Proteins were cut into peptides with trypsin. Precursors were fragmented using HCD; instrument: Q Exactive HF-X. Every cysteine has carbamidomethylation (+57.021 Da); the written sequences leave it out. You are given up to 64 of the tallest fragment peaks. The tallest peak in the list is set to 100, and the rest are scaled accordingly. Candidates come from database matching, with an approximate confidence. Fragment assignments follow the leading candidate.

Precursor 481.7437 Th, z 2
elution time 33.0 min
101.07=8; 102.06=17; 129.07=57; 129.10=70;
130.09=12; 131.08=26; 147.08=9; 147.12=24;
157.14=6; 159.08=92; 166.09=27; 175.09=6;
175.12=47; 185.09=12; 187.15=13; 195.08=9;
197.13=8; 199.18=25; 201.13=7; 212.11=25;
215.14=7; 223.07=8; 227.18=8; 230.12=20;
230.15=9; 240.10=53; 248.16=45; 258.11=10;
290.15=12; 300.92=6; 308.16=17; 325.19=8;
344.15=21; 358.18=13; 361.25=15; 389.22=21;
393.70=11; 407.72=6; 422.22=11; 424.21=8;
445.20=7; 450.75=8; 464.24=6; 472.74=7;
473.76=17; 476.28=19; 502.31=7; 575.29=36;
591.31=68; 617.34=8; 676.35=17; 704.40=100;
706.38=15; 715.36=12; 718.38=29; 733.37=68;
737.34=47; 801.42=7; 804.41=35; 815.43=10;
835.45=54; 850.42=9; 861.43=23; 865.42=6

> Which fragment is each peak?
175.12: y1
290.15: y2
389.22: y3
676.35: y5
733.37: y6
804.41: y7
861.43: y8
159.08: b2
230.12: b3
715.36: y6-H2O
358.18: y6-H2O 2+
393.70: y7-H2O 2+
422.22: y8-H2O 2+
212.11: b3-H2O
131.08: a2
472.74: p-H2O 2+

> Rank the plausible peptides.
* TGAGTWVDR (0.99)

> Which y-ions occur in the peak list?
y1, y2, y3, y5, y6, y7 and y8.

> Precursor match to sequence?
That is an error of +11.5 ppm, since the calculated m/z is 481.7381.

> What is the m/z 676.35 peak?
m/z 676.35 is due to y5, that is, the last 5 residues (TWVDR), charge 1+.